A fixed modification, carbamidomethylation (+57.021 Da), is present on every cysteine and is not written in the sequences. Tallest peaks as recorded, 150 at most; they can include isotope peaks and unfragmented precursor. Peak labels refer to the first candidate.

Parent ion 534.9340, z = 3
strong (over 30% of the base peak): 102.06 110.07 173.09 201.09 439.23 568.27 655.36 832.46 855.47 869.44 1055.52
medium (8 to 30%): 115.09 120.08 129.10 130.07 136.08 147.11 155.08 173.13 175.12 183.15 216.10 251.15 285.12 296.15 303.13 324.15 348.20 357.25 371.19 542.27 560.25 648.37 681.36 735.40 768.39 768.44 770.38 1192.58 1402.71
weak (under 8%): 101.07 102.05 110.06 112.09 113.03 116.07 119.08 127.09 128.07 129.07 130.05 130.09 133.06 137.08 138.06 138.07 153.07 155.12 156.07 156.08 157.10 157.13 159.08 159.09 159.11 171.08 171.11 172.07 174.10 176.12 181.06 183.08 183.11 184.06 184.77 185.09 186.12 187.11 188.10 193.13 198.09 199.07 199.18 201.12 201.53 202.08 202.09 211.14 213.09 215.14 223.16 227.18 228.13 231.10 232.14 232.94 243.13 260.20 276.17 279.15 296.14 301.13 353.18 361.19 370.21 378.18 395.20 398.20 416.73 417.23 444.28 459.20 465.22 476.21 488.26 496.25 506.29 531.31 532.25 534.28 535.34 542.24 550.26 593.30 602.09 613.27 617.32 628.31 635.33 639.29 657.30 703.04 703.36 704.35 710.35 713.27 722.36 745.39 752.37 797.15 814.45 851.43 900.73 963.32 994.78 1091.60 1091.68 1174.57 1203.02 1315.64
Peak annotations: 175.12 (y(1)); 276.17 (y(2)); 439.23 (y(3)); 568.27 (y(4)); 681.36 (y(5)); 768.39 (y(6)); 869.44 (y(7)); 1055.52 (y(8)); 1192.58 (y(9)); 1402.71 (y(11)); 201.09 (b(2)); 550.26 (y(4)-H2O); 851.43 (y(7)-H2O); 1174.57 (y(9)-H2O); 183.08 (b(2)-H2O); 173.09 (a(2)); 173.13 (int(SL-CO)); 183.11 (int(SL-H2O)); 183.15 (int(PL-CO)); 201.12 (int(SL)); 211.14 (int(PL)); 215.14 (int(LE-CO)); 223.16 (int(LH-CO)); 243.13 (int(LE)); 251.15 (int(LH)); 296.15 (int(HW-CO)); 324.15 (int(HW)); 348.20 (int(PLH)); 534.28 (int(PLHW)); 635.33 (int(PLHWT)); 722.36 (int(PLHWTS)); 102.06 (imm E); 110.07 (imm H); 112.09 (imm R-NH3); 136.08 (imm Y); 159.09 (imm W); 137.08 (imm Y M+1); 174.10 (a(2) M+1); 176.12 (y(1) M+1)
Shortlist:
#1 AEPLHWTSLEYTR (confidence 99%)
PTMs: none
Formula: C73H107N19O22
Theoretical neutral mass: 1601.7838 Da
Precursor error: -2.3 ppm
Cleavages seen: 10 of 12
Residues whose order the peaks leave open: A1-E2, P3-L4

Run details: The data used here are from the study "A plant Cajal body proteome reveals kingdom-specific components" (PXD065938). The sample was prepared from Nicotiana benthamiana. Conditions of this sample: material: leaf; extract: streptavidin-enriched biotinylated proteins; treatment: biotin labelling; method: Q Exactive HF, top7; pooled peak list. Digestion was done with trypsin. Fragment m/z values are singly charged equivalents where a charge could be assigned, and as recorded otherwise.